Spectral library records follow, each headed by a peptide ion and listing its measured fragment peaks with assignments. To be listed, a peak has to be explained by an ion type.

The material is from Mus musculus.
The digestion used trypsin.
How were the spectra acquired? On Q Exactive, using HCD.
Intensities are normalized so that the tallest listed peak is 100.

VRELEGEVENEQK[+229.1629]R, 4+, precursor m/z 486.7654
[102.056, 71] imm(E)
[175.119, 35] y1
[230.170, 51] intact tag
[239.151, 40] b2-17
[256.177, 27] b2
[330.721, 28] y3^2
[357.223, 18] a3
[385.220, 50] b3
[452.265, 66] y5^2
[470.311, 22] a4
[498.304, 43] b4
[507.781, 27] y6-18^2
[516.786, 100] y6^2
[566.320, 76] y7^2
[599.352, 15] a5
[627.347, 25] b5
[659.352, 21] y9^2
[684.367, 22] b6
[813.411, 23] b7
Probability correct: 99%

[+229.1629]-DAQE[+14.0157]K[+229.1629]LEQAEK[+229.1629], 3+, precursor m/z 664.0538
[230.170, 100] intact tag
[345.197, 38] b1
[376.276, 44] y1
[388.240, 8] a2
[416.235, 14] b2
[505.319, 14] y2
[522.809, 26] b5^2
[544.293, 22] b3
[576.356, 22] y3
[579.351, 12] b6^2
[643.871, 20] b7^2
[652.401, 6] y7^2
[658.381, 7] parent-17^3
[658.713, 9] parent-17^3 iso1
[687.351, 7] b4
[707.901, 15] b8^2
[807.941, 8] b10^2
[815.445, 6] y5-18
[823.481, 15] y10^2
[833.457, 14] y5
[946.542, 11] y6
Probability correct: 90%

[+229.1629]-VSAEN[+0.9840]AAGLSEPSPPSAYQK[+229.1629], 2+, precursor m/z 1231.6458
[230.170, 100] intact tag
[301.244, 32] a1
[329.239, 26] b1
[376.276, 33] y1
[416.271, 14] b2
[459.314, 10] a3
[469.297, 5] b3-18
[487.307, 22] b3
[504.335, 14] y2
[516.246, 4] internal PPSAY
[616.352, 12] b4
[667.399, 18] y3
[713.365, 4] b5-18
[731.378, 60] b5
[738.434, 3] y4
[802.414, 20] b6
[873.450, 11] b7
[922.519, 4] y6
[930.473, 17] b8
[1015.564, 3] a9
[1019.572, 32] y7
[1020.576, 34] y7 iso1
[1043.564, 5] b9
[1203.656, 4] y9
Probability correct: 99%

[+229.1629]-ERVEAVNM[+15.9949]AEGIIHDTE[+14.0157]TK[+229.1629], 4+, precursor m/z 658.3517
[110.072, 100] imm(H)
[230.170, 50] intact tag
[251.150, 8] internal IH
[253.093, 38] internal HD
[372.216, 8] b4^2
[376.276, 41] y1
[457.269, 9] b6^2
[477.324, 37] y2
[478.255, 8] y6-18^2
[487.261, 13] y6^2
[514.291, 27] b7^2
[587.809, 14] b8^2
[620.381, 22] y3
[623.326, 11] b9^2
[687.848, 14] b10^2
[703.419, 6] y4-18
[716.359, 38] b11^2
[721.429, 44] y4
[772.900, 10] b12^2
[797.439, 10] b5-17
[818.448, 7] y5-18
[836.456, 38] y5
[973.515, 13] y6
[1367.716, 7] b11-64
Probability correct: 90%

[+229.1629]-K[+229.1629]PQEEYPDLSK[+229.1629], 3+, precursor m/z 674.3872
[136.076, 12] imm(Y)
[213.087, 17] internal PD
[226.119, 9] internal PQ
[230.170, 100] intact tag
[294.218, 11] b1^2
[376.276, 35] y1
[406.774, 9] b3^2
[463.308, 37] y2
[471.294, 31] b4^2
[484.204, 5] internal PQEE
[535.816, 54] b5^2
[559.433, 7] a1
[576.392, 41] y3
[587.428, 31] b1
[617.348, 13] b6^2
[691.419, 16] y4
[723.387, 9] b8^2
[723.889, 10] b8^2 iso1
[788.471, 33] y5
[951.537, 6] y6
[1070.626, 6] b5
Probability correct: 99%